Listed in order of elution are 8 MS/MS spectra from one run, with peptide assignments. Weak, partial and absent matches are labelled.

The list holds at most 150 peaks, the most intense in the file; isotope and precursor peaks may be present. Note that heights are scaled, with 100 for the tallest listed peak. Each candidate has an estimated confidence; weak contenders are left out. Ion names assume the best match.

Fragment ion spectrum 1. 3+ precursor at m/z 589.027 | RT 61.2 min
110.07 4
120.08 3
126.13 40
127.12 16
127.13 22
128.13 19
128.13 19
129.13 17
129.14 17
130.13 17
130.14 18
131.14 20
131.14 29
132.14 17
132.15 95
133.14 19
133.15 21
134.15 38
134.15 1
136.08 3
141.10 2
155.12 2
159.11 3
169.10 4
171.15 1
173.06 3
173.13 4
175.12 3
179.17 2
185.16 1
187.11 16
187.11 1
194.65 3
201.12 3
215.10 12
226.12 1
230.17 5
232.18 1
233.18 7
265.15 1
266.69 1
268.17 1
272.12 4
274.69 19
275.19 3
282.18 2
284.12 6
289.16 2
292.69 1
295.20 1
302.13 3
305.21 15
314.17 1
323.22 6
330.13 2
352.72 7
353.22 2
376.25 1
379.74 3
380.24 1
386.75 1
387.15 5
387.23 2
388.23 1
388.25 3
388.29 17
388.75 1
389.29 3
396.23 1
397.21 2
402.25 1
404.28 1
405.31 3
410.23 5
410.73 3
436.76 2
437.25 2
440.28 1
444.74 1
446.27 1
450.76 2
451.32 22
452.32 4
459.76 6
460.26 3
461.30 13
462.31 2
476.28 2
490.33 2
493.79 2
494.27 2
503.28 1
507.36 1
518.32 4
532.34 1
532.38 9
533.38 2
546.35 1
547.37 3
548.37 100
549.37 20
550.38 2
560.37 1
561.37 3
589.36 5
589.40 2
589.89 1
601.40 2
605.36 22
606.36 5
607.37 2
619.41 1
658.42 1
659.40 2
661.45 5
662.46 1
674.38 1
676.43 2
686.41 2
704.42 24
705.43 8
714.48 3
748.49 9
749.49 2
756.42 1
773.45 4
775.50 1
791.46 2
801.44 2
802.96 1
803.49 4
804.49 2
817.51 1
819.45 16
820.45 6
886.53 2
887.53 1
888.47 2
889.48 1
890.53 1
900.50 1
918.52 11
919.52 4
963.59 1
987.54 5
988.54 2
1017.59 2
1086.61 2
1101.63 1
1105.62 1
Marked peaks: 126.13 (reporter), 127.12 (reporter), 127.13 (reporter), 128.13 (reporter), 128.13 (reporter), 129.13 (reporter), 129.14 (reporter), 130.13 (reporter), 130.14 (reporter), 131.14 (reporter), 131.14 (reporter), 132.14 (reporter), 132.15 (reporter), 133.14 (reporter), 133.15 (reporter), 134.15 (reporter), 134.15 (reporter), 159.11 (int VS-CO), 169.10 (int VS-H2O), 173.06 (int GD), 173.13 (int SL-CO), 187.11 (int VS), 201.12 (int SL), 215.10 (int DV), 266.69 (b2++), 272.12 (int GDV), 274.69 (y2++), 275.19 (y2++ 13C), 284.12 (int DVS-H2O), 295.20 (b3++), 302.13 (int DVS), 305.21 (whole tag), 314.17 (int VDV), 330.13 (int DVD), 352.72 (b4++), 353.22 (b4++ 13C), 387.15 (int GDVD), 402.25 (b5++), 450.76 (b6-H2O++), 451.32 (y1), 452.32 (y1 13C), 459.76 (b6++), 460.26 (b6++ 13C), 490.33 (int K[TMTpro]G), 532.38 (b2), 533.38 (b2 13C), 548.37 (y2), 549.37 (y2 13C), 550.38 (y2 13C2), 605.36 (int K[TMTpro]GD), 606.36 (int K[TMTpro]GD 13C), 661.45 (y3), 662.46 (y3 13C), 676.43 (a4), 686.41 (b4-H2O), 704.42 (b4), 705.43 (b4 13C), 748.49 (y4), 749.49 (y4 13C), 775.50 (a5), 803.49 (b5), 804.49 (b5 13C), 890.53 (a6), 900.50 (b6-H2O), 918.52 (b6), 919.52 (b6 13C), 1017.59 (b7), 1086.61 (b8-H2O)
Proposed sequence: VK[TMTpro]GDVDVSLPK[TMTpro]
Match confidence: secure

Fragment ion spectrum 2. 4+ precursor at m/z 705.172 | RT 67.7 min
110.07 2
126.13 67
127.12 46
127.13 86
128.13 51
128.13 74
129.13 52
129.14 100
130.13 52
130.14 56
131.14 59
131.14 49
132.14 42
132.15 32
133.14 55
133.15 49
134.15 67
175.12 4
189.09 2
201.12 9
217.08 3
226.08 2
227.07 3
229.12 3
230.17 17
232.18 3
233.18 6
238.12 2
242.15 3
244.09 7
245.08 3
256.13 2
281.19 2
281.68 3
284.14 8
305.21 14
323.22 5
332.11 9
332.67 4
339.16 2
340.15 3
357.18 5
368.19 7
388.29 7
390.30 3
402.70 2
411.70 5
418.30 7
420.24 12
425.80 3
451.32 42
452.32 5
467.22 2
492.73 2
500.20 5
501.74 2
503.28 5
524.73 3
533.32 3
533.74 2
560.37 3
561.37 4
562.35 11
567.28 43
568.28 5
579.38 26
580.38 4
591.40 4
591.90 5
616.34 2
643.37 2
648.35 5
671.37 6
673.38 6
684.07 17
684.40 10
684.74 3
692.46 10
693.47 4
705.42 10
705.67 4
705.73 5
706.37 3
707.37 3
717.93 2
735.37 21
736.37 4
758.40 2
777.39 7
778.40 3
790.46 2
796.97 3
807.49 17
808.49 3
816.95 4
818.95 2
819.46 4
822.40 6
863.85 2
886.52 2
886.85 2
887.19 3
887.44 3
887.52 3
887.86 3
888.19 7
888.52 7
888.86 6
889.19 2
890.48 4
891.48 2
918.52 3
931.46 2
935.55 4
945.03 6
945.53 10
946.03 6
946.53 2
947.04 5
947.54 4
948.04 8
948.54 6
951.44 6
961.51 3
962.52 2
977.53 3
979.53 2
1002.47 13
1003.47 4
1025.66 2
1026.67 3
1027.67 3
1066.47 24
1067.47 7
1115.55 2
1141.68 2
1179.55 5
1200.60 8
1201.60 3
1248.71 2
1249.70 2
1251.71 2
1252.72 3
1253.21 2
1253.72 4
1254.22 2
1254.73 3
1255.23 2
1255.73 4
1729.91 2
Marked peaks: 126.13 (reporter), 127.12 (reporter), 127.13 (reporter), 128.13 (reporter), 128.13 (reporter), 129.13 (reporter), 129.14 (reporter), 130.13 (reporter), 130.14 (reporter), 131.14 (reporter), 131.14 (reporter), 132.14 (reporter), 132.15 (reporter), 133.14 (reporter), 133.15 (reporter), 134.15 (reporter), 305.21 (whole tag), 390.30 (a1), 418.30 (b1), 451.32 (y1), 452.32 (y1 13C), 533.32 (b2), 591.40 (y5++), 591.90 (y5++ 13C), 648.35 (b3), 777.39 (b4), 778.40 (b4 13C), 818.95 (b9++), 890.48 (b5), 891.48 (b5 13C), 961.51 (b6), 962.52 (b6 13C)
Proposed sequence: [TMTpro]-LDDEIAQK[TMTpro]N[Deamidated]NALK[TMTpro]K[TMTpro]
Match confidence: uncertain
Alternatives: [TMTpro]-LDDEIAQ[Deamidated]K[TMTpro]NNALK[TMTpro]K[TMTpro] (outside chance)

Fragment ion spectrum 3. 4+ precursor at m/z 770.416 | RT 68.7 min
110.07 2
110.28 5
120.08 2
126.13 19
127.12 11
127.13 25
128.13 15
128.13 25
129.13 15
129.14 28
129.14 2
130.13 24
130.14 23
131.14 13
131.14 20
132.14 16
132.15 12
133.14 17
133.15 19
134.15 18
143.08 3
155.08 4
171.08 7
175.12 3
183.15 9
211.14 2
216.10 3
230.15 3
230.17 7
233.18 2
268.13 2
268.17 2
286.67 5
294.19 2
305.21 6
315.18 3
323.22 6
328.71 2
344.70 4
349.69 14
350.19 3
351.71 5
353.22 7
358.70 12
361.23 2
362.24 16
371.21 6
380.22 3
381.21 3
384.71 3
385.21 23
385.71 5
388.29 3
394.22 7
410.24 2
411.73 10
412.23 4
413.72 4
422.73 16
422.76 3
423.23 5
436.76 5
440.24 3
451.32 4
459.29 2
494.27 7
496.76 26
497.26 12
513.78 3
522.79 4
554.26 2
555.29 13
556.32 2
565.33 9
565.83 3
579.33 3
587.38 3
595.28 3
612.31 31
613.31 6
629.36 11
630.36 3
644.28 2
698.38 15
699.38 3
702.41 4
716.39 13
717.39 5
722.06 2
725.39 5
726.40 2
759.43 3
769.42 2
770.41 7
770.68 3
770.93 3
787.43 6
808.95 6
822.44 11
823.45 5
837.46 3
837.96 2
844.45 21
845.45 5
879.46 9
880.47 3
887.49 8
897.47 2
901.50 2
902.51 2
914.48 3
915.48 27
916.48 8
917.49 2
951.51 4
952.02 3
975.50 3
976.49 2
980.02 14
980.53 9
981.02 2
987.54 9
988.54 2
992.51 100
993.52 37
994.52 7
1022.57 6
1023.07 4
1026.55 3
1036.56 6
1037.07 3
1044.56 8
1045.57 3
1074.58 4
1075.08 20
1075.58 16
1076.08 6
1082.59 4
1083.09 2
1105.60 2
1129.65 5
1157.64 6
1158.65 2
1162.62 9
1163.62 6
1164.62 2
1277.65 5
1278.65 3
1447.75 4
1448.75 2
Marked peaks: 126.13 (reporter), 127.12 (reporter), 127.13 (reporter), 128.13 (reporter), 128.13 (reporter), 129.13 (reporter), 129.14 (reporter), 129.14 (reporter), 130.13 (reporter), 130.14 (reporter), 131.14 (reporter), 131.14 (reporter), 132.14 (reporter), 132.15 (reporter), 133.14 (reporter), 133.15 (reporter), 134.15 (reporter), 143.08 (int P[Oxidation]G-CO), 155.08 (int GP), 171.08 (int P[Oxidation]G), 175.12 (y1), 183.15 (int PI-CO), 211.14 (int PI), 216.10 (int GSA), 268.13 (int PP[Oxidation]G), 268.17 (int GPI), 305.21 (whole tag), 362.24 (b1), 381.21 (int LP[Oxidation]GP), 411.73 (y8++), 412.23 (y8++ 13C), 440.24 (y9++), 459.29 (b2), 496.76 (y10++), 497.26 (y10++ 13C), 555.29 (y5), 595.28 (y6-NH3), 612.31 (y6), 613.31 (y6 13C), 629.36 (b4), 630.36 (b4 13C), 698.38 (b5-H2O), 699.38 (b5-H2O 13C), 716.39 (b5), 717.39 (b5 13C), 722.06 (y19+++), 725.39 (y7), 726.40 (y7 13C), 759.43 (b11++), 770.41 (precursor++++), 787.43 (b6), 822.44 (y8), 823.45 (y8 13C), 844.45 (b7), 845.45 (b7 13C), 879.46 (y9), 880.47 (y9 13C), 887.49 (a8), 897.47 (b8-H2O), 915.48 (b8), 916.48 (b8 13C), 917.49 (b8 13C2), 975.50 (y10-NH3), 992.51 (y10), 993.52 (y10 13C), 994.52 (y10 13C2), 1082.59 (y19++), 1083.09 (y19++ 13C), 1105.60 (y11), 1162.62 (y12), 1163.62 (y12 13C), 1164.62 (y12 13C2)
Proposed sequence: [TMTpro]-GPP[Oxidation]GSAGAP[Oxidation]GK[TMTpro]DGLNGLP[Oxidation]GPIGP[Oxidation]P[Oxidation]GPR
Match confidence: outside chance
Alternatives: [TMTpro]-GPP[Oxidation]GSAGAP[Oxidation]GK[TMTpro]DGLNGLP[Oxidation]GPIGPP[Oxidation]GP[Oxidation]R (outside chance)

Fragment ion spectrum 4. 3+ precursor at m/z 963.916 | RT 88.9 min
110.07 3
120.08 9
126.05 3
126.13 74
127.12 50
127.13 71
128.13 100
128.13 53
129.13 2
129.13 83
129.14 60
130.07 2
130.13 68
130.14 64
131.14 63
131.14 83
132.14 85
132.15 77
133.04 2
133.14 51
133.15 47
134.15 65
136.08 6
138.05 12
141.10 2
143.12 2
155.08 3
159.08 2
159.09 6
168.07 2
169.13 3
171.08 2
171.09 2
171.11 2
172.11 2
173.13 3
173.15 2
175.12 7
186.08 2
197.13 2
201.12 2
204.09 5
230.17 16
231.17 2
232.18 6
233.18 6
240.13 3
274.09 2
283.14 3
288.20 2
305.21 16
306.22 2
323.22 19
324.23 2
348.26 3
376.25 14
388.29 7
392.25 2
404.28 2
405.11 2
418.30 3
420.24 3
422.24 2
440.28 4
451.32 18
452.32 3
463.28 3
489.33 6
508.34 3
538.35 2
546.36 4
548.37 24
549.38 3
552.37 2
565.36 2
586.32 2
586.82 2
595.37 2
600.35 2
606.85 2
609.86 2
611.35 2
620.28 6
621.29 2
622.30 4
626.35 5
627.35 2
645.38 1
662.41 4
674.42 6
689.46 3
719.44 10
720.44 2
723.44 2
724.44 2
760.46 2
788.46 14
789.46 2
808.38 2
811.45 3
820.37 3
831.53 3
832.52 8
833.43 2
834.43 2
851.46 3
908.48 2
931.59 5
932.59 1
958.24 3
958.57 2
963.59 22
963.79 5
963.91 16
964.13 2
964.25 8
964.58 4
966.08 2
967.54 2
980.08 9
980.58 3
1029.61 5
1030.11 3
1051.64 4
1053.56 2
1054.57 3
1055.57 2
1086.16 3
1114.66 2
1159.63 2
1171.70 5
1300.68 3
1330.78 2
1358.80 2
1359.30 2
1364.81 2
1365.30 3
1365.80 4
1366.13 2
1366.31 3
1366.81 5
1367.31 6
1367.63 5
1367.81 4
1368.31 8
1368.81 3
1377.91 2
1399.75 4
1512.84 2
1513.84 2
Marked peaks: no assignments
Proposed sequence: not identified

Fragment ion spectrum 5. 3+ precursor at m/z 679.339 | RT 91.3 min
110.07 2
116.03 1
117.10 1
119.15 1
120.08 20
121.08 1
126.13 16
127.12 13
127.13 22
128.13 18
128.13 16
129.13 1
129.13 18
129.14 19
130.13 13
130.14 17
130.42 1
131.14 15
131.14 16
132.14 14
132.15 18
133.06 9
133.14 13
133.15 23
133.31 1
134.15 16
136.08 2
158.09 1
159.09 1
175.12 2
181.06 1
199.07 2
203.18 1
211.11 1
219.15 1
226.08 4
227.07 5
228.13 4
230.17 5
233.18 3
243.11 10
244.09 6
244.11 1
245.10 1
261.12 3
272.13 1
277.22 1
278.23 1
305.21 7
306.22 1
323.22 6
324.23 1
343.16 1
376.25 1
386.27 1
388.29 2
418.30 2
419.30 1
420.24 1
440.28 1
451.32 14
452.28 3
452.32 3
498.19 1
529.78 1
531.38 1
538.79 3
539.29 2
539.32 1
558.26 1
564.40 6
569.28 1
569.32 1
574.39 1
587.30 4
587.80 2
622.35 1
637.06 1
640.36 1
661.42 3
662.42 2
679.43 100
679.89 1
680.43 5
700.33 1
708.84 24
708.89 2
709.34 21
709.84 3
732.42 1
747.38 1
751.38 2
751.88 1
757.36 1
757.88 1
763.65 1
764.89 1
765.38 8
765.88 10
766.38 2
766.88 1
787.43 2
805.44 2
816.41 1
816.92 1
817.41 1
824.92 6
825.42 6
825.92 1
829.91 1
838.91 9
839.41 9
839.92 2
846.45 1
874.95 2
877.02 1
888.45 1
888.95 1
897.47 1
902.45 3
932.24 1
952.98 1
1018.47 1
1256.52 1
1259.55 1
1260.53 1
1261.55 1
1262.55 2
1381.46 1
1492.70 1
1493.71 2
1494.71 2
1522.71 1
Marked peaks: 116.03 (y1-NH3), 120.08 (immonium F), 121.08 (immonium F 13C), 126.13 (reporter), 127.12 (reporter), 127.13 (reporter), 128.13 (reporter), 128.13 (reporter), 129.13 (reporter), 129.13 (reporter), 129.14 (reporter), 130.13 (reporter), 130.14 (reporter), 131.14 (reporter), 131.14 (reporter), 132.14 (reporter), 132.15 (reporter), 133.14 (reporter), 133.15 (reporter), 134.15 (reporter), 243.11 (y2-H2O), 244.09 (y2-NH3), 244.11 (y2-H2O 13C), 245.10 (y2-NH3 13C), 261.12 (y2), 305.21 (whole tag), 306.22 (whole tag 13C), 343.16 (y3-NH3), 452.28 (b1), 529.78 (b6++), 539.32 (b2), 587.30 (b7++), 587.80 (b7++ 13C), 622.35 (b3-H2O), 640.36 (b3), 700.33 (b9-NH3++), 708.84 (b9++), 709.34 (b9++ 13C), 709.84 (b9++ 13C2), 765.38 (b10++), 765.88 (b10++ 13C), 766.38 (b10++ 13C2), 766.88 (b10++ 13C3), 787.43 (b4), 829.91 (b11-H2O++), 838.91 (b11++), 839.41 (b11++ 13C), 839.92 (b11++ 13C2), 888.45 (b12++), 888.95 (b12++ 13C), 902.45 (b5)
Proposed sequence: [TMTpro]-FSTFDRDQDLFVQN
Match confidence: secure

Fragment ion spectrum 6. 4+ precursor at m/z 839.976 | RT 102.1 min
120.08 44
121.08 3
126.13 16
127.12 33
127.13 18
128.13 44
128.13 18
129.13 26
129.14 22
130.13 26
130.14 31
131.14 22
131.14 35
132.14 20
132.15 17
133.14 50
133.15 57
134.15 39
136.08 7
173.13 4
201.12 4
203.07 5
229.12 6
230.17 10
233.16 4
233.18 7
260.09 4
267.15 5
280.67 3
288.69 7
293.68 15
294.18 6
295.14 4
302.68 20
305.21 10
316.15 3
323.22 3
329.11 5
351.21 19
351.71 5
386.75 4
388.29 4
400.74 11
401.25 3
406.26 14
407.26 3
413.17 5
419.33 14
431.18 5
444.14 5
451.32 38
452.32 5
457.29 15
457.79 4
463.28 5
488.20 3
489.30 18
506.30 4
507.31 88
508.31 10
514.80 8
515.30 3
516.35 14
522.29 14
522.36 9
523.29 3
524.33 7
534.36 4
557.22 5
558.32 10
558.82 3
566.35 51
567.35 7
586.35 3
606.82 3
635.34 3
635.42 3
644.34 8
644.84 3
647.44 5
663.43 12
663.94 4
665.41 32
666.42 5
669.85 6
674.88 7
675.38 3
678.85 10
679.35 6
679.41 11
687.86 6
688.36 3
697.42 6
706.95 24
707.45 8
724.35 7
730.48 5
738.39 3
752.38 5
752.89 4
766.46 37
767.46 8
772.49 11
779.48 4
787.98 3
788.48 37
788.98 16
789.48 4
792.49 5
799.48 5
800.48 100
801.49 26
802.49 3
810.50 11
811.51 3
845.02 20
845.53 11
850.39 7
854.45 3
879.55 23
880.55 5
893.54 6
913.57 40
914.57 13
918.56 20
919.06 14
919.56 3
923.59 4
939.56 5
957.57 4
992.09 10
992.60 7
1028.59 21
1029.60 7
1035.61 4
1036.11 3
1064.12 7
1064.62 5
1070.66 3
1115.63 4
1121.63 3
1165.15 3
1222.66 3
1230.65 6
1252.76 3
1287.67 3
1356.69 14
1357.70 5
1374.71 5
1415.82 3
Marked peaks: no assignments
Proposed sequence: unassigned

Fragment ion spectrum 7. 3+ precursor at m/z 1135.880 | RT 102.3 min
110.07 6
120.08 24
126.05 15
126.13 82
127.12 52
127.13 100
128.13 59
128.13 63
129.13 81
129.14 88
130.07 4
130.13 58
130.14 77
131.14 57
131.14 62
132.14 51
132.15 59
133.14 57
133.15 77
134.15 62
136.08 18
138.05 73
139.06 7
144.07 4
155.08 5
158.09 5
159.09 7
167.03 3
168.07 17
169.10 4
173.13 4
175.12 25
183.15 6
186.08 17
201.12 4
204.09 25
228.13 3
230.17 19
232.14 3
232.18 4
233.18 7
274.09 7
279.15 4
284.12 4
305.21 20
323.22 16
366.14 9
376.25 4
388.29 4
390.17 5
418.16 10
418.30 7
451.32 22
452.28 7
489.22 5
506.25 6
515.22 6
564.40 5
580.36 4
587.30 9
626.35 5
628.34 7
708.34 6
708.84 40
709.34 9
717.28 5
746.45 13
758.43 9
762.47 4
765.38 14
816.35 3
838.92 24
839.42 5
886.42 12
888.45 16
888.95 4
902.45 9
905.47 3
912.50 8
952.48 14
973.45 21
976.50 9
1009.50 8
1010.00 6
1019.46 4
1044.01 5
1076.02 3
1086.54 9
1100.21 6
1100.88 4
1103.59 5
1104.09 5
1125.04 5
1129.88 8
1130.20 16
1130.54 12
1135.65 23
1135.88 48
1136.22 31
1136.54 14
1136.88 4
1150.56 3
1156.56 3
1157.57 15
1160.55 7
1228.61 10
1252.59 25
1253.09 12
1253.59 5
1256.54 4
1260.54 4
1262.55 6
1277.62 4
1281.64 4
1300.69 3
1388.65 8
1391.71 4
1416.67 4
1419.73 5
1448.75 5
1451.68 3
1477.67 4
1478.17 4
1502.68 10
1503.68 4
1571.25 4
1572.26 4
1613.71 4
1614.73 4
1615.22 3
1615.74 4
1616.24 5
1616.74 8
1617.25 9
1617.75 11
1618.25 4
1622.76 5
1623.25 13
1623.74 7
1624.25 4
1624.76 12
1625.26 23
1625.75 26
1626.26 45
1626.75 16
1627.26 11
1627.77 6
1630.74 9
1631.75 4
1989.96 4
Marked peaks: 120.08 (immonium F), 126.13 (reporter), 127.12 (reporter), 127.13 (reporter), 128.13 (reporter), 128.13 (reporter), 129.13 (reporter), 129.14 (reporter), 130.13 (reporter), 130.14 (reporter), 131.14 (reporter), 131.14 (reporter), 132.14 (reporter), 132.15 (reporter), 133.14 (reporter), 133.15 (reporter), 134.15 (reporter), 158.09 (y1-NH3), 159.09 (immonium W), 173.13 (int LS-CO), 175.12 (y1), 201.12 (int LS), 228.13 (int VQ), 305.21 (whole tag), 452.28 (b1), 506.25 (y3-H2O), 515.22 (int DRDQ), 587.30 (b7++), 708.84 (b9++), 709.34 (b9++ 13C), 765.38 (b10++), 838.92 (b11++), 839.42 (b11++ 13C), 886.42 (y7), 888.45 (b12++), 888.95 (b12++ 13C), 902.45 (b5), 952.48 (b13++), 973.45 (y8), 1009.50 (b14++), 1010.00 (b14++ 13C), 1086.54 (y9), 1125.04 (b16++), 1129.88 (precursor-H2O+++), 1130.20 (precursor-H2O+++ 13C), 1130.54 (precursor-H2O+++ 13C2), 1135.88 (precursor+++), 1136.22 (precursor+++ 13C), 1156.56 (b7-NH3), 1157.57 (y10), 1160.55 (b17++), 1228.61 (y11), 1252.59 (y21++), 1253.09 (y21++ 13C), 1253.59 (y21++ 13C2), 1388.65 (y12), 1416.67 (b9), 1477.67 (y25++), 1478.17 (y25++ 13C), 1502.68 (y13), 1503.68 (y13 13C), 1613.71 (y14-NH3), 1614.73 (y14-NH3 13C), 1615.74 (y14-NH3 13C2), 1630.74 (y14), 1631.75 (y14 13C), 1989.96 (y17)
Proposed sequence: [TMTpro]-FSTFDRDQDLFVQNC[Carbamidomethyl]AALSSGAFW[Oxidation]FR
Match confidence: favoured

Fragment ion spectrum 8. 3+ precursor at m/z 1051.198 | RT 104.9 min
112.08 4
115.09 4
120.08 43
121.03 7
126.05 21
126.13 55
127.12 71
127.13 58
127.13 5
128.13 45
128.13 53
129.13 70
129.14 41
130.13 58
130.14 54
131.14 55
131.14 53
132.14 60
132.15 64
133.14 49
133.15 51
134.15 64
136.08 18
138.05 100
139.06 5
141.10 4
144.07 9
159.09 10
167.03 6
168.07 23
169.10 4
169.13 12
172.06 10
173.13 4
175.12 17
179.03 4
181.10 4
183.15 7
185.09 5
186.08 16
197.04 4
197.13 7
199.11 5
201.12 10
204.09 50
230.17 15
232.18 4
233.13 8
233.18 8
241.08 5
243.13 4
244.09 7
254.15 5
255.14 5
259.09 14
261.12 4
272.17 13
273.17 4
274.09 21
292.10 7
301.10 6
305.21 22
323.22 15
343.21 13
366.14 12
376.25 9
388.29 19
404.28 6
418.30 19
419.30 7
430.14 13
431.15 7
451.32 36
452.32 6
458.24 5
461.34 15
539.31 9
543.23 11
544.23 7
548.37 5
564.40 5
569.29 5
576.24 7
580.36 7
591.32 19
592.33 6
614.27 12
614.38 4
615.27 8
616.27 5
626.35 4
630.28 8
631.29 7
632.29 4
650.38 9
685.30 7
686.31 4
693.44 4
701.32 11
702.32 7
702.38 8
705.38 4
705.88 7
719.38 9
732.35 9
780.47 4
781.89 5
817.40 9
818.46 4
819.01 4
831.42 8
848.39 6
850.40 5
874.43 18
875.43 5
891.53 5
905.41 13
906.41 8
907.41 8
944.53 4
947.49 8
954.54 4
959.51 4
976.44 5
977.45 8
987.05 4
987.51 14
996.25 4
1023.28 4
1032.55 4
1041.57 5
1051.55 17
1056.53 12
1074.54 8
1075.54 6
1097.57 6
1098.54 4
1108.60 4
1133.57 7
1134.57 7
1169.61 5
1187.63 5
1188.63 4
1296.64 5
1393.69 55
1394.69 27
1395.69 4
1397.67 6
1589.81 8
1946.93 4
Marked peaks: 120.08 (immonium F), 126.13 (reporter), 127.12 (reporter), 127.13 (reporter), 127.13 (reporter), 128.13 (reporter), 128.13 (reporter), 129.13 (reporter), 129.14 (reporter), 130.13 (reporter), 130.14 (reporter), 131.14 (reporter), 131.14 (reporter), 132.14 (reporter), 132.15 (reporter), 133.14 (reporter), 133.15 (reporter), 134.15 (reporter), 136.08 (immonium Y), 159.09 (immonium W), 175.12 (y1), 305.21 (whole tag), 376.25 (b1), 539.31 (b2), 576.24 (int PYWE), 591.32 (y5), 592.33 (y5 13C), 702.38 (b3), 719.38 (y6), 817.40 (b4), 818.46 (y7), 874.43 (b5), 875.43 (b5 13C), 947.49 (y8), 959.51 (a6), 987.51 (b6), 1056.53 (b7-H2O), 1074.54 (b7), 1075.54 (b7 13C), 1133.57 (y9), 1134.57 (y9 13C), 1169.61 (b8-H2O), 1187.63 (b8), 1188.63 (b8 13C), 1296.64 (y10), 1393.69 (y11), 1394.69 (y11 13C), 1395.69 (y11 13C2), 1589.81 (y13)
Proposed sequence: [TMTpro]-AYYN[Deamidated]GISLFNNPVPYWEVQPATFR
Match confidence: secure

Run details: Material from Homo sapiens was analysed. The peptides come from proteins digested with trypsin. Data were collected with HCD fragmentation on Orbitrap Exploris 480.